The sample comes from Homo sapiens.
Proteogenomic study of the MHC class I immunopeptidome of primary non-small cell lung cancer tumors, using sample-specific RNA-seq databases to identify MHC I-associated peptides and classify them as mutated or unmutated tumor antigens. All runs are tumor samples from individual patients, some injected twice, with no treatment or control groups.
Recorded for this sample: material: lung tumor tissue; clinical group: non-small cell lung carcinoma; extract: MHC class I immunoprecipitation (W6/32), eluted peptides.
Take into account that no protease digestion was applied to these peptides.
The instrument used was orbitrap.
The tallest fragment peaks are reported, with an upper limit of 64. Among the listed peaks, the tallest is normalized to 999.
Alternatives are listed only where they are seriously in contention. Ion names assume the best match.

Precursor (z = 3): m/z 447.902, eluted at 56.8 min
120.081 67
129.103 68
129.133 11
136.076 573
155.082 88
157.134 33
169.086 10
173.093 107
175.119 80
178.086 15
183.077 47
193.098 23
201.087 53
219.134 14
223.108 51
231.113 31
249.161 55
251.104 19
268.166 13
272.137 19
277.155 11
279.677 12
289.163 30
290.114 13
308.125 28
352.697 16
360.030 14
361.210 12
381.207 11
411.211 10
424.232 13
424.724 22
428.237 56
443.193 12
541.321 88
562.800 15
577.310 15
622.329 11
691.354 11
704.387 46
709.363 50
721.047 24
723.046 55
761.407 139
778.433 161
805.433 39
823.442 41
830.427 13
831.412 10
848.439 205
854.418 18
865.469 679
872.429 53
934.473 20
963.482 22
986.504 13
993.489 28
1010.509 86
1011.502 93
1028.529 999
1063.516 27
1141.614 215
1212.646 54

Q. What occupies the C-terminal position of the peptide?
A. Arginine [R].

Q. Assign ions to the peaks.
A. 175.119 is y1 +R, 289.163 is y2 +N, 279.677 is y4++ +IR, 361.210 is y5++ +Y, 778.433 is y6 +G, 865.469 is y7 +S, 1028.529 is y8 +Y, 1141.614 is y9 +I, 1212.646 is y10 +A, 201.087 is b2 +EA, 272.137 is y2-NH3, 428.237 is y3-NH3, 541.321 is y4-NH3, 704.387 is y5-NH3, 352.697 is y5-NH3++, 761.407 is y6-NH3, 381.207 is y6-NH3++, 848.439 is y7-NH3, 424.232 is y7-H2O++, 424.724 is y7-NH3++, 1010.509 is y8-H2O, 1011.502 is y8-NH3, 562.800 is y9-NH3++, 183.077 is b2-H2O, 173.093 is a2, 223.108 is int. YS-CO, 249.161 is int. IY-CO, 251.104 is int. YS, 277.155 is int. IY, 290.114 is int. YSG-H2O, 308.125 is int. YSG, 136.076 is Y immonium

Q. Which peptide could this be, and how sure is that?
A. EAIYSGYIRNR 0.99

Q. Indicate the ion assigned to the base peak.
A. m/z 1028.529, ion y8, the last 8 residues (YSGYIRNR), charge 1+.

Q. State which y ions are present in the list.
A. y1, y2, y4, y5, y6, y7, y8, y9 and y10.